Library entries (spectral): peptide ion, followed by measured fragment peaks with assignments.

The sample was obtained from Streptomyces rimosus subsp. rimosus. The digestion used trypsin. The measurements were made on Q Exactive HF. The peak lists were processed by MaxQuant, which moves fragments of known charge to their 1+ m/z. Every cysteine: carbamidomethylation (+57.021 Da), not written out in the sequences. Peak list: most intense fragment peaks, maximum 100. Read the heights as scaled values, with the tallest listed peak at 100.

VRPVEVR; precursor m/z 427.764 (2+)
60.056 1
70.066 13 P immonium
72.082 19 V immonium
74.061 2
84.045 2 E-H2O immonium
84.082 43
86.097 14
98.097 1
101.108 1
102.056 1 E immonium
110.072 10
112.088 5 R-NH3 immonium
113.072 2
115.087 4
116.071 2
120.081 1
127.087 1
129.103 14
130.087 5
136.076 3
141.103 2
142.098 1
147.113 7
155.118 1
158.093 6 y1-NH3+
169.134 3
175.119 16 y1+
183.113 2
185.104 3
187.144 1
191.088 2
197.129 3
203.128 2
226.156 1
232.142 2
239.117 1
239.151 24 b2-NH3+
256.177 9 b2+
257.160 2 y2-NH3+
260.197 2
274.188 27 y2+
314.136 1
326.172 2 internal PVE
377.701 1
385.173 4
386.242 3
398.240 1
403.231 1 y3+
419.250 1 parent-NH3++
424.302 1 a4+
452.300 2 b4+
484.241 4
496.244 2
502.303 1 y4+
515.261 1
553.346 6 a5+
581.341 21 b5+
591.274 1
595.310 4
597.324 2
599.352 37 y5+
612.337 3
652.416 2 a6+
680.410 3 b6+
698.421 1
725.417 1
738.427 3 y6-NH3+
743.430 7
755.459 2 y6+
813.414 3
854.523 100 parent+
Estimated confidence: confident, 99%

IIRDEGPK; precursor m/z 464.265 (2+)
70.066 57 P immonium
72.082 8
84.082 72 K-NH3 immonium
86.097 33 L/I immonium
101.108 7 K immonium
110.072 3
112.088 3 R-NH3 immonium
113.072 1
115.087 7
127.087 2
129.103 18 y1-H2O+
130.087 3 y1-NH3+
131.082 2
143.082 8
147.113 6 y1+
155.082 2
158.093 1
159.077 2
165.139 1
169.098 1
169.134 8
175.120 12
191.087 2
197.129 3
199.181 8 a2+
209.129 1
214.119 2
226.156 6 y2-H2O+
227.177 1 b2+
244.166 9 y2+
259.153 2
290.187 1
301.188 14 y3+
307.214 2
375.236 6
383.278 2 b3+
412.220 6 y4-H2O+
426.199 1
426.319 3
430.231 11 y4+
446.261 1
446.751 1
447.242 3
455.266 2 parent-H2O++
455.756 6 parent-NH3++
490.262 2
498.305 19 b4+
545.259 1 y5+
554.292 1
571.284 2
597.317 3
599.353 7 a5+
604.306 14
627.347 11 b5+
656.377 3 a6+
670.352 3
684.369 35 b6+
698.358 5
701.361 5 y6+
703.374 11
726.388 1
731.356 1
754.386 2
769.400 4
783.398 1
786.425 2
796.421 1
797.425 3 y7-NH3+
798.441 2
799.435 4
800.428 50
814.443 8 y7+
857.462 3
884.471 2
911.496 10
928.509 100
Estimated confidence: confident, 99%

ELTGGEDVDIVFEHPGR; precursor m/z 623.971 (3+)
129.066 4
129.103 4
131.082 5 internal TG-CO
136.076 3
141.066 5 internal TG-H2O
147.113 3
159.077 12 internal TG
159.092 3
170.118 2
171.113 5
175.120 10 y1+
185.165 4 internal IV-CO
187.072 8 internal GE
187.108 7 internal DV-CO
187.145 4
197.129 23
199.108 5
199.181 4
201.124 6 internal DI-CO
213.160 3 internal IV
215.103 6 internal DV
215.140 75 a2+
216.098 9 internal TGG
219.150 32 internal VF-CO
225.124 11 b2-H2O+
229.119 5 internal DI
232.141 4 y2+
233.631 3 y4++
235.107 11
243.135 15 b2+
244.094 6 internal GGE
245.077 5 internal ED
247.144 19 internal VF
248.162 4
298.140 4
302.099 11 internal GED
308.161 8
314.135 5
326.172 13 b3-H2O+
328.187 6 internal VDI
329.194 53 y3+
330.131 10 internal DVD
337.188 6
345.141 5 internal TGGE
359.121 12 internal GGED
362.205 9
365.183 6
383.194 4 b4-H2O+
414.173 4
428.253 4
430.193 5
441.161 2
442.159 6
443.215 4 internal DVDI
458.188 3
459.174 3 internal EDVD
460.169 9
461.274 7
466.253 43 y4+
486.307 5
498.247 2
506.275 3
516.193 3
541.226 3
555.198 2
560.270 4
573.213 5
573.336 10
574.362 7
579.256 3
595.296 27 y5+
656.255 3
666.273 5
672.408 8
673.423 4
674.265 7
686.296 3
711.395 2
742.364 100 y6+
787.450 20
841.433 79 y7+
851.424 3
853.442 3
880.369 3
888.500 32
898.490 3
954.518 31 y8+
985.534 32
1001.602 23
1052.515 3 y9-NH3+
1069.545 66 y9+
1124.590 2
1168.613 15 y10+
1283.634 6 y11+
1283.643 8
1356.726 2
1412.678 4 y12+
1469.703 8 y13+
1526.729 11 y14+
1627.765 6 y15+
Estimated confidence: confident, 99%

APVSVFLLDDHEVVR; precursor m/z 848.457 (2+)
120.081 7 F immonium
129.103 5
133.043 2
136.076 6
141.103 17 a2+
147.113 3
155.081 2
159.092 5
159.113 2 internal VS-CO
169.098 32 b2+
169.134 14 internal PV-CO
171.113 2
175.120 19 y1+
183.149 2
185.129 3
187.108 5 internal VS
191.084 3
195.088 2
197.129 11 internal PV
199.181 2
200.139 2
203.084 2
211.144 2
213.087 2
228.134 2
232.140 2
233.165 2
238.118 3
240.171 2 a3+
242.151 3
247.144 2 internal VF
250.153 8 b3-H2O+
261.157 2
266.151 12 internal PVS-H2O
267.109 5 internal HE
268.166 17 b3+
274.188 4 y2+
284.162 12 internal PVS
316.167 2 internal SVF-H2O
319.173 2
327.204 3 a4+
334.178 6 internal SVF
337.188 27 b4-H2O+
355.199 15 b4+
364.236 2
365.220 9
366.179 4 internal HEV
373.257 7 y3+
383.232 5 internal PVSV
408.262 6
426.273 9 a5+
429.251 2
436.257 19 b5-H2O+
454.267 6 b5+
502.305 6 y4+
530.300 4 internal PVSVF
570.336 2
573.344 3 a6+
583.324 2 b6-H2O+
601.338 4 b6+
621.825 6 y10++
622.337 4 y5-NH3+
630.312 2
639.359 46 y5+
643.386 2 internal PVSVFL
657.372 4
671.370 2 y11++
714.417 2 b7+
727.443 3
733.355 2
754.387 27 y6+
839.449 4 parent-H2O++
852.402 3
869.411 44 y7+
905.467 6
931.533 2
969.471 3
980.525 2
981.542 2
982.498 53 y8+
986.468 3
1056.500 3
1068.538 2
1078.558 2 y9-NH3+
1095.583 54 y9+
1166.622 7
1185.628 3
1224.635 6 y10-H2O+
1242.652 100 y10+
1323.669 3 b12+
1330.724 2
1341.723 23 y11+
1410.752 2 y12-H2O+
1411.738 2 y12-NH3+
1428.750 52 y12+
1527.821 16 y13+
1624.875 6 y14+
1678.875 4
1695.905 40 parent+
2273.121 3
Estimated confidence: confident, 99%